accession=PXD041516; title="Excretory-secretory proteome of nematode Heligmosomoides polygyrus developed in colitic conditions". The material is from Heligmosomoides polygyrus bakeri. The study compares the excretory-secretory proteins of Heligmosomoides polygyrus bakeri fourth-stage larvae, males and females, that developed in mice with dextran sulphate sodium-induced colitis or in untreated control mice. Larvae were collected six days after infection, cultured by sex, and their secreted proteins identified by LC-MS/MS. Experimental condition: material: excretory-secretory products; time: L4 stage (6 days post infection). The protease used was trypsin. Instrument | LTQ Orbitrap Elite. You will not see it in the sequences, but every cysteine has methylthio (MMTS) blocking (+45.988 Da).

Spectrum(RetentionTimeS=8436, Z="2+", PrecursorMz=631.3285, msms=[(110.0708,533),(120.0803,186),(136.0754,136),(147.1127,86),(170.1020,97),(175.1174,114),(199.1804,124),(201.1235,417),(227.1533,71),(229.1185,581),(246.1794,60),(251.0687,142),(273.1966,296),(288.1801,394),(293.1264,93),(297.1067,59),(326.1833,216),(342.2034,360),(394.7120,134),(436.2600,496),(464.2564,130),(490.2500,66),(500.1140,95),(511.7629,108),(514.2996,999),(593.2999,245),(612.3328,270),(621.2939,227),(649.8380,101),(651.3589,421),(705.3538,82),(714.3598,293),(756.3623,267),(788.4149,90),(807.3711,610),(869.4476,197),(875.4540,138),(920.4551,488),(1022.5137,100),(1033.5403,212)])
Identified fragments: 807.3711 (y6), 229.1185 (b2), 920.4551 (y7), 201.1235 (a2), 342.2034 (b3), 621.2939 (y5), 1033.5403 (y8), 147.1127 (y1), 490.2500 (y4), 246.1794 (y2)
Best match: DLLLWMDEVK
Chance of being right: 99%
Modifications: none | Monoisotopic mass: 1260.6424 Da | Mass error: +0.0 ppm | Explained intensity: 32% | Bonds covered: 7 of 9 | Protein match: PH domain-containing protein (HPBE_LOCUS13677, A0A3P8AJC6) | Location: 1156-1165 | Organism: Heligmosomoides polygyrus | Order not shown by the fragments: D1-L2, D7-E8